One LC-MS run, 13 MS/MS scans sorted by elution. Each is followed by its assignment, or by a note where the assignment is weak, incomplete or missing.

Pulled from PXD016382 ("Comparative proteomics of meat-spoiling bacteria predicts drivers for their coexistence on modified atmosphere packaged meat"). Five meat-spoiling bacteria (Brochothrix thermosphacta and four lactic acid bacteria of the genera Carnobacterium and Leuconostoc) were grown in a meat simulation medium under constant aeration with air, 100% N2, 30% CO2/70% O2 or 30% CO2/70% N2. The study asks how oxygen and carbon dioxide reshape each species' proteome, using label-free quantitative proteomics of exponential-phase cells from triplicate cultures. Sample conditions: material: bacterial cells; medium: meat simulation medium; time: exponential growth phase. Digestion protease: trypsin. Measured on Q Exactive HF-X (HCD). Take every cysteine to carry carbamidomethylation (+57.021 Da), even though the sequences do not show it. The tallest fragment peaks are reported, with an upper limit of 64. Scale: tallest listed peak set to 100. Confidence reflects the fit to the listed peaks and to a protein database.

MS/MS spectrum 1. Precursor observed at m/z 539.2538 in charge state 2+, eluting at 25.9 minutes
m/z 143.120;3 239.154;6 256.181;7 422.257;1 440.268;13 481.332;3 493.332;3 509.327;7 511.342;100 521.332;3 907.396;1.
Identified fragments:
y7+ 907.396
a2+ 143.120
Proposed peptide: GIEDHDTYK
Confidence in the match: 60%
Not ruled out: something else 40%

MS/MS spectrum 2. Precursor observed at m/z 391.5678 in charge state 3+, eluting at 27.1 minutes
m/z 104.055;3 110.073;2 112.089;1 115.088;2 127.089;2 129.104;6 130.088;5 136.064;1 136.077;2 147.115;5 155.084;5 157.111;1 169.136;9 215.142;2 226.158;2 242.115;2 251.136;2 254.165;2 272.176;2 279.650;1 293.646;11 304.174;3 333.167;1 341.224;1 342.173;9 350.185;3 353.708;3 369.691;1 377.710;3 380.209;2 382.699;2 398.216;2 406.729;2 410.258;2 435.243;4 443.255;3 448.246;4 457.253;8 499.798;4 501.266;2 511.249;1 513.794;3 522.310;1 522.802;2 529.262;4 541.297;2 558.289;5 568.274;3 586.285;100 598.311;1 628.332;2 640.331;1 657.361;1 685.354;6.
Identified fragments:
y1+ 147.115
b2++ 157.111
b5++ 350.185
b6++ 406.729
b7++ 457.253
b8++ 513.794
y1-H2O+ 129.104
y1-NH3+ 130.088
b6-NH3++ 398.216
b7-H2O++ 448.246
imm R-NH3 112.089
Proposed peptide: RREEQLTLK
Confidence in the match: 90%
Not ruled out: none
Precursor mass error: +12.1 ppm; Stretches of unproven order: E3-Q5

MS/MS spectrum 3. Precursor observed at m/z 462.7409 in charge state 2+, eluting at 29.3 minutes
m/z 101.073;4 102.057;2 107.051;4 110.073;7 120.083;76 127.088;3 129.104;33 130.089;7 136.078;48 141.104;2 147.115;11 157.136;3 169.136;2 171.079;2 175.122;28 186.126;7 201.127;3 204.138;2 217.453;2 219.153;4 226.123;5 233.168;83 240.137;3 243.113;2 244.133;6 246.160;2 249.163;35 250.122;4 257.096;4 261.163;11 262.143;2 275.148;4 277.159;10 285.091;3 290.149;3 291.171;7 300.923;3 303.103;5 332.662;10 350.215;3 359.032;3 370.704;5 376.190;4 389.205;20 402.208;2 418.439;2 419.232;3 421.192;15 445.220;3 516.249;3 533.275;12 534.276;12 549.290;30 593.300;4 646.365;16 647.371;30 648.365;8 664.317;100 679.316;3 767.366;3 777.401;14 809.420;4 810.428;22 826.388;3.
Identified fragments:
y1+ 175.122
y2+ 290.149
y3+ 421.192
y4+ 549.290
y4++ 275.148
y5+ 664.317
y5++ 332.662
y6+ 777.401
y6++ 389.205
b2+ 261.163
b3+ 376.190
b4-NH3++ 244.133
a2+ 233.168
imm F 120.083
Proposed peptide: FIDKMDR
Confidence in the match: 99%
Not ruled out: none
Precursor mass error: +14.9 ppm; Stretches of unproven order: none

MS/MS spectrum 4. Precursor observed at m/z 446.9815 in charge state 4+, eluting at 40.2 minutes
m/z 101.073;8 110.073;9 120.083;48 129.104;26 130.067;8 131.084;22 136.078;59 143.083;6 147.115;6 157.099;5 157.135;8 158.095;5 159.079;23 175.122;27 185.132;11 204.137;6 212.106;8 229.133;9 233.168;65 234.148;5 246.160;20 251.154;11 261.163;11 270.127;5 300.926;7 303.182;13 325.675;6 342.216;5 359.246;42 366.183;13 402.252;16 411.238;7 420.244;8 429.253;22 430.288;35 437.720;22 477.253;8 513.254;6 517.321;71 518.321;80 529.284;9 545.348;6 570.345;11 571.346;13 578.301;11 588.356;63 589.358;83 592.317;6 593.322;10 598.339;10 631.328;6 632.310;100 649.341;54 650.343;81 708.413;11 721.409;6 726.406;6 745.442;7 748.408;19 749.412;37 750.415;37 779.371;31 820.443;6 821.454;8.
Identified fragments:
y1+ 147.115
y2+ 234.148
y5+ 598.339
y6+ 726.406
y7++ 420.244
y9++ 529.284
b2+ 251.154
b3+ 366.183
b4+ 513.254
y1-H2O+ 129.104
y7-H2O++ 411.238
y8-NH3++ 477.253
imm Q 101.073
imm H 110.073
imm F 120.083
Proposed peptide: LHDFSQSMLQHVQSK
Confidence in the match: 90%
Not ruled out: none
Precursor mass error: +16.4 ppm; Stretches of unproven order: L1-H2, S5-Q6, S7-M8, H11-Q13
Another precursor seems to contribute: KGATAYGVASALAR/3 at m/z 445.92, with y1+ 175.122, y2+ 246.160, y3+ 359.246, b5+ 429.253, y6+ 588.356, b6+ 592.317, b7+ 649.341, b8+ 748.408

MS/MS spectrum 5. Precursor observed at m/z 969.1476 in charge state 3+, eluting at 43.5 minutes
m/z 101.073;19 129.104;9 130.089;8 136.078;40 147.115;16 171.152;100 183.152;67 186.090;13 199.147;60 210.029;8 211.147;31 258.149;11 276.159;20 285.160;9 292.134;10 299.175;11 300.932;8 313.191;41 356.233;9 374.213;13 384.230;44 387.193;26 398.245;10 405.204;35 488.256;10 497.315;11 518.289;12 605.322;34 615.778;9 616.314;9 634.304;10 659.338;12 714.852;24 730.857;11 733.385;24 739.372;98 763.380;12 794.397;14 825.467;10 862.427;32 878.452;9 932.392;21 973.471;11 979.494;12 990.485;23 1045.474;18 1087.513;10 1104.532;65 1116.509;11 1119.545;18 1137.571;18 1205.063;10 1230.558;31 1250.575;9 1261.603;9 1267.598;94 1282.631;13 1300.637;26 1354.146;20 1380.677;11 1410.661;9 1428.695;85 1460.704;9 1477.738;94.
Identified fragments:
y1+ 147.115
y2+ 276.159
y3+ 405.204
y4+ 518.289
y5+ 605.322
y6+ 733.385
y7+ 862.427
y8+ 990.485
y9+ 1104.532
y10+ 1267.598
y10++ 634.304
y11+ 1380.677
y12+ 1477.738
y12++ 739.372
y20++ 1205.063
y21++ 1261.603
y23++ 1354.146
b2+ 199.147
b3+ 313.191
b4+ 384.230
b5+ 497.315
b8+ 878.452
b9+ 979.494
b11+ 1137.571
b12+ 1300.637
b13+ 1428.695
b13++ 714.852
b14++ 763.380
y1-H2O+ 129.104
y1-NH3+ 130.089
y2-H2O+ 258.149
y3-H2O+ 387.193
y9-NH3+ 1087.513
y10-NH3+ 1250.575
y12-NH3+ 1460.704
y12-NH3++ 730.857
y13-H2O++ 794.397
b12-H2O+ 1282.631
a2+ 171.152
a4+ 356.233
internal PI-CO 183.152
internal NA 186.090
internal PI 211.147
internal VNA 285.160
internal YQ 292.134
internal NAI 299.175
internal PIY 374.213
internal VNAI 398.245
internal PIYN 488.256
internal PIYNQ 616.314
imm Q 101.073
imm Y 136.078
Proposed peptide: VVNAIDEHTGTYQPIYNQEQSIEEK
Confidence in the match: 99%
Not ruled out: none
Precursor mass error: +14.9 ppm; Stretches of unproven order: D6-H8, G10-T11

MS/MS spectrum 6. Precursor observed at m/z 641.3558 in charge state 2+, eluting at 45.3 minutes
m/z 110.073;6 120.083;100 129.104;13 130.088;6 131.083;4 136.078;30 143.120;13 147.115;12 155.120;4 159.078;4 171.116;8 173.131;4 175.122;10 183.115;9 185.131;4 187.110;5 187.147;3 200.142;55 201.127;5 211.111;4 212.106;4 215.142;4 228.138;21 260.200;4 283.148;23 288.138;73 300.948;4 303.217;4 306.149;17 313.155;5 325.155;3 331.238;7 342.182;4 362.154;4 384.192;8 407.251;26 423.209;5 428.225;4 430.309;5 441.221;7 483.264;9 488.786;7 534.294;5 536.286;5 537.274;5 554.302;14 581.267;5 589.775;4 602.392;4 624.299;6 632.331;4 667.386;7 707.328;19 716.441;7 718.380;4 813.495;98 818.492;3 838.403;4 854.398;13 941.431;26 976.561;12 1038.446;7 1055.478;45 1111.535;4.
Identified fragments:
y1+ 147.115
y2+ 260.200
y3+ 331.238
y4+ 430.309
y6+ 602.392
y7+ 716.441
y8+ 813.495
y8++ 407.251
y9+ 976.561
y9++ 488.786
b2+ 159.078
b3+ 306.149
y1-H2O+ 129.104
y1-NH3+ 130.088
b3-H2O+ 288.138
a2+ 131.083
internal AV-CO 143.120
internal AV 171.116
internal AI 185.131
internal PN 212.106
internal PNT 313.155
internal PNTA 384.192
internal PNTAV 483.264
internal PNTAVA 554.302
imm F 120.083
imm Y 136.078
Proposed peptide: GTFYPNTAVAIK
Confidence in the match: 99%
Not ruled out: none
Precursor mass error: +16.0 ppm; Stretches of unproven order: G1-T2, T7-A8

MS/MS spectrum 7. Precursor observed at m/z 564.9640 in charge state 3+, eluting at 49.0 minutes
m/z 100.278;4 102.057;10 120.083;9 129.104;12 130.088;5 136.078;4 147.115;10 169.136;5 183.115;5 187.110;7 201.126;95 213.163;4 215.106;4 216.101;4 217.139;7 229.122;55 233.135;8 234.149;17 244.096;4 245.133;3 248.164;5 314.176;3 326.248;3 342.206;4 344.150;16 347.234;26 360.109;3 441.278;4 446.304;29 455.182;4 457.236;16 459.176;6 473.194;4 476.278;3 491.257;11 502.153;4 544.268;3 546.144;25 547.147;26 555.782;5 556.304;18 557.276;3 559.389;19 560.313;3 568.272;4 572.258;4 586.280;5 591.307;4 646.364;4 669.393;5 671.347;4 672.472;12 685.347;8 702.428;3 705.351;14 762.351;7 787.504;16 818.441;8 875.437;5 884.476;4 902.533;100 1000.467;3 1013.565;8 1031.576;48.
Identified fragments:
y1+ 147.115
y2+ 248.164
y4+ 476.278
y5+ 591.307
y6+ 705.351
y7+ 818.441
b2+ 244.096
b6+ 762.351
b7+ 875.437
y1-H2O+ 129.104
y1-NH3+ 130.088
a2+ 216.101
imm E 102.057
imm F 120.083
Proposed peptide: NEKFDQLINDVETK
Confidence in the match: 90%
Not ruled out: none
Precursor mass error: +19.8 ppm; Stretches of unproven order: N1-E2, K3-Q6, V11-E12
Another precursor seems to contribute: VEDDLIVLSK/2 at m/z 565.83, with b2+ 229.122, y2+ 234.149, b3+ 344.150, y3+ 347.234, y4+ 446.304, b4+ 459.176, y5+ 559.389, y6+ 672.472, b6+ 685.347, y7+ 787.504, y8+ 902.533, y9+ 1031.576

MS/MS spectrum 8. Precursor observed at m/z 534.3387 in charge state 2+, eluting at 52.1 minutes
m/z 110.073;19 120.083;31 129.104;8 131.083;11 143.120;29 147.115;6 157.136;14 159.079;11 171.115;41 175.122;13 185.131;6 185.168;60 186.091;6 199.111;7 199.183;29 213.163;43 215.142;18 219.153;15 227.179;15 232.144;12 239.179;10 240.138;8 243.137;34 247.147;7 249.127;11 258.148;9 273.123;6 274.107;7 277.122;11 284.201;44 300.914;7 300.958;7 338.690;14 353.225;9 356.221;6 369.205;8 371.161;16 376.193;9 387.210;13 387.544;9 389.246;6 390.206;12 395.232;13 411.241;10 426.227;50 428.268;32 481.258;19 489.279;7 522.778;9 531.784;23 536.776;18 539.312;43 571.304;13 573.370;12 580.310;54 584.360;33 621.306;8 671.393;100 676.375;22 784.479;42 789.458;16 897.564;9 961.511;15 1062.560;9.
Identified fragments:
y1+ 175.122
y4+ 428.268
y6+ 584.360
y7+ 671.393
y8+ 784.479
y9+ 897.564
b2+ 171.115
b3+ 284.201
y4-NH3+ 411.241
a2+ 143.120
internal LSG-H2O 240.138
internal LSG 258.148
internal VPGV 353.225
Proposed peptide: GILLSGVPGVR
Confidence in the match: 99%
Not ruled out: none
Precursor mass error: +12.1 ppm; Stretches of unproven order: G1-I2, G6-V7, P8-V10

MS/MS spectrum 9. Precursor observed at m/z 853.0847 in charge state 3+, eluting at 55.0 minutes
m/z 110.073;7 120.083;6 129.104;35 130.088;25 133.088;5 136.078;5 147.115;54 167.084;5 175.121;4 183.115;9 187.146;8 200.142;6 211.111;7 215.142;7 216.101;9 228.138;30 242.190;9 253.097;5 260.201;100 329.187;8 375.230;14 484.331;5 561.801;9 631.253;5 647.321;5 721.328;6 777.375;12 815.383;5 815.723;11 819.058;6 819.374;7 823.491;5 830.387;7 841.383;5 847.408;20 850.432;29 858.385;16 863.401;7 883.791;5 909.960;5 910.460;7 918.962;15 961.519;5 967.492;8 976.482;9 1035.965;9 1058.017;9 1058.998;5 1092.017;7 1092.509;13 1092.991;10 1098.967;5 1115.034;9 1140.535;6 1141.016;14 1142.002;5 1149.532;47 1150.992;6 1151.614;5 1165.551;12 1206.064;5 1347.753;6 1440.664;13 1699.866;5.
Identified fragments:
y1+ 147.115
y2+ 260.201
y3+ 375.230
y9++ 561.801
y14+ 1699.866
y14++ 850.432
y15++ 918.962
y16++ 976.482
y17++ 1058.017
y18++ 1115.034
y19++ 1165.551
y19+++ 777.375
y20+++ 815.383
b2+ 228.138
b3+ 329.187
b6+ 721.328
b7+ 858.385
b18++ 1092.017
b19++ 1149.532
b20++ 1206.064
y1-H2O+ 129.104
y1-NH3+ 130.088
y2-H2O+ 242.190
y15-H2O++ 909.960
b2-NH3+ 211.111
b19-NH3++ 1141.016
a2+ 200.142
a7+ 830.387
p-NH3+++ 847.408
internal NT 216.101
internal DH 253.097
imm H 110.073
imm F 120.083
imm Y 136.078
y20+++ isotope 815.723
y15-H2O++ isotope 910.460
b18++ isotope 1092.509
Proposed peptide: LNTNYDHPFAFDTDRFIDDIK
Confidence in the match: 90%
Not ruled out: none
Precursor mass error: +15.7 ppm; Stretches of unproven order: P8-D12, T13-D18

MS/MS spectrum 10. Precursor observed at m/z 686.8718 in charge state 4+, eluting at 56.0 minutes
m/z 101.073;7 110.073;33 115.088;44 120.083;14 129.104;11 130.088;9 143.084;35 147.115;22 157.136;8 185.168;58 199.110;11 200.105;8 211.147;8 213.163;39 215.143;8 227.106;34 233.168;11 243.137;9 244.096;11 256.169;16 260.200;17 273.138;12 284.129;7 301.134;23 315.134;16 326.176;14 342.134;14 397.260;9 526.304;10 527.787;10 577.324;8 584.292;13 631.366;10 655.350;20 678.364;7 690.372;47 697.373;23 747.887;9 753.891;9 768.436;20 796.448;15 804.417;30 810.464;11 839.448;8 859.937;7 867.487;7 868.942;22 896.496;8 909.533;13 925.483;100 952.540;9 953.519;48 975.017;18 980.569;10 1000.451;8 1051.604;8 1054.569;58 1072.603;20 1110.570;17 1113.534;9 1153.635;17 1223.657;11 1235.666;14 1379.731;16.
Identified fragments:
y1+ 147.115
y2+ 260.200
y3+ 397.260
y4+ 526.304
y5+ 655.350
y6+ 768.436
y7+ 896.496
y8+ 953.519
y9+ 1054.569
y9++ 527.787
y10+ 1153.635
y10++ 577.324
y12+ 1379.731
y12++ 690.372
y13++ 747.887
b2+ 143.084
b3+ 256.169
b8+ 839.448
b9+ 952.540
b10+ 1051.604
y1-H2O+ 129.104
y1-NH3+ 130.088
a2+ 115.088
internal LV-CO 185.168
internal PE-CO 199.110
internal AQ 200.105
internal LV 213.163
internal IE-CO 215.143
internal PE 227.106
internal IE 243.137
internal QD 244.096
internal AQD 315.134
internal PEV 326.176
internal DPE 342.134
imm Q 101.073
imm H 110.073
imm F 120.083
Proposed peptide: AAIFDAHLLVAQDPEVTGQIEEHIK
Confidence in the match: 99%
Not ruled out: none
Precursor mass error: +14.6 ppm; Stretches of unproven order: F4-L8, A11-Q12, P14-E15

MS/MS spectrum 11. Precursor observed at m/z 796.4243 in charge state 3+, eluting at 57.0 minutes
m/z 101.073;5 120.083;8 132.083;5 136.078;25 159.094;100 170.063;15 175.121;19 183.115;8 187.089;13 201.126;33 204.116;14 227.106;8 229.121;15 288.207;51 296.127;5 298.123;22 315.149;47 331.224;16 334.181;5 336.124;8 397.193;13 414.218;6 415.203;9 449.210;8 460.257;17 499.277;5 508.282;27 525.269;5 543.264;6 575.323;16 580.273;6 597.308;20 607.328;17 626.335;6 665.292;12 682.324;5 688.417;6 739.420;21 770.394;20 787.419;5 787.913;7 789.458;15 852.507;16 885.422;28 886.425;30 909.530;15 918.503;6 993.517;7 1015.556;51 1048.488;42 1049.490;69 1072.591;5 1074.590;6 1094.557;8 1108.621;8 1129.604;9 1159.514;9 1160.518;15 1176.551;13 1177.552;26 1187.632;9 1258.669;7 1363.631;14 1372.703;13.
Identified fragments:
y1+ 175.121
y2+ 288.207
y5+ 575.323
y7+ 789.458
y8+ 918.503
y9+ 1015.556
y9++ 508.282
y10+ 1129.604
b6+ 626.335
b7+ 739.420
b8+ 852.507
b9+ 909.530
b10+ 1072.591
b11+ 1187.632
b12+ 1258.669
b13+ 1372.703
y9-H2O++ 499.277
internal LGY 334.181
internal GYD 336.124
internal LGYD 449.210
imm Y 136.078
Proposed peptide: GRPDVTILGYDANPETLSEALR
Confidence in the match: 99%
Not ruled out: none
Precursor mass error: +16.0 ppm; Stretches of unproven order: G1-T6, T16-L17, S18-A20
Another precursor seems to contribute: EVWQYDYFGDLR/2 at m/z 795.88, with b2+ 229.121, b3+ 415.203, y4+ 460.257, b4+ 543.264, y5+ 607.328, y6+ 770.394, y7+ 885.422, y8+ 1048.488, y9+ 1176.551

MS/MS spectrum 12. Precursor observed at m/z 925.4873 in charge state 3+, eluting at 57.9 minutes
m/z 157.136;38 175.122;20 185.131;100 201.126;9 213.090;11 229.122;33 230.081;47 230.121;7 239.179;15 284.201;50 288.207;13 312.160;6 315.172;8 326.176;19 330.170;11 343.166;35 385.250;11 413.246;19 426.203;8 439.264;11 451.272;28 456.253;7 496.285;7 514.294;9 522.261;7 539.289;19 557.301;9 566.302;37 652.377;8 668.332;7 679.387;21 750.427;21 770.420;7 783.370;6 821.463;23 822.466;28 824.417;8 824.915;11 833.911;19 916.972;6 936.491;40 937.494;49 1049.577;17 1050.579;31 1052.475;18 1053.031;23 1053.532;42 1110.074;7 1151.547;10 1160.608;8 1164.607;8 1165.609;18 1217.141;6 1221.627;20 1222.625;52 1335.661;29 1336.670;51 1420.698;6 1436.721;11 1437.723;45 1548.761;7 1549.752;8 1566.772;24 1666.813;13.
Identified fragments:
y13+ 1335.661
y13++ 668.332
y16+ 1666.813
y16++ 833.911
y20++ 1053.031
b2+ 230.081
b3+ 343.166
b4+ 456.253
b5+ 557.301
y5-NH3+ 566.302
b5-H2O+ 539.289
b6-H2O+ 652.377
a3+ 315.172
y20++ isotope 1053.532
Proposed peptide: DNILTLPDILPAYPGHGDSTTIGHEK
Confidence in the match: 60%
Not ruled out: something else 40%
Another precursor seems to contribute: ALVETNGDIDAAIDYLR/2 at m/z 924.99, with y1+ 175.122, b2+ 185.131, b3+ 284.201, y2+ 288.207, b4+ 413.246, y3+ 451.272, b5+ 514.294, y5+ 679.387, y6+ 750.427, y7+ 821.463, y8+ 936.491, y9+ 1049.577, y10+ 1164.607, y11+ 1221.627, y13+ 1436.721

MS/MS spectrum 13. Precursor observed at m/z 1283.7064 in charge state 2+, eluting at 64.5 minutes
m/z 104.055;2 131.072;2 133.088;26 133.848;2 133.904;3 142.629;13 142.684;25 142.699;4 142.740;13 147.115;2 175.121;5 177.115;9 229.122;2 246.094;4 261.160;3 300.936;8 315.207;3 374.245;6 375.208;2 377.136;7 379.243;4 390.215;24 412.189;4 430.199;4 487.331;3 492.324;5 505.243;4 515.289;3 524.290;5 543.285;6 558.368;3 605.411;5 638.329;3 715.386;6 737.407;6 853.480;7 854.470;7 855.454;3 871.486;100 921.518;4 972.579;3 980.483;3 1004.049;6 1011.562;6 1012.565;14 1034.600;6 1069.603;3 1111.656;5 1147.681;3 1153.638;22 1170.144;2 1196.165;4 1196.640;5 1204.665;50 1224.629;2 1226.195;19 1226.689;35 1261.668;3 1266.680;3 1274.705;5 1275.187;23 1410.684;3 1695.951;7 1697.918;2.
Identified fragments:
y1+ 175.121
y3+ 390.215
y4+ 505.243
y7+ 871.486
y18++ 1012.565
y22++ 1226.195
b2+ 229.122
b4+ 430.199
b5+ 543.285
b9+ 921.518
b10+ 1034.600
b11+ 1147.681
b22++ 1196.640
y7-H2O+ 853.480
y18-NH3++ 1004.049
b4-H2O+ 412.189
a5+ 515.289
p-H2O++ 1274.705
p-NH3++ 1275.187
internal PPALI 492.324
internal PPALII 605.411
y22++ isotope 1226.689
Proposed peptide: DLSNLPPALIISAQFDPLRDQSR
Confidence in the match: 99%
Not ruled out: none
Precursor mass error: +16.8 ppm; Stretches of unproven order: S3-N4, P6-L9, S12-D16, P17-R19, Q21-S22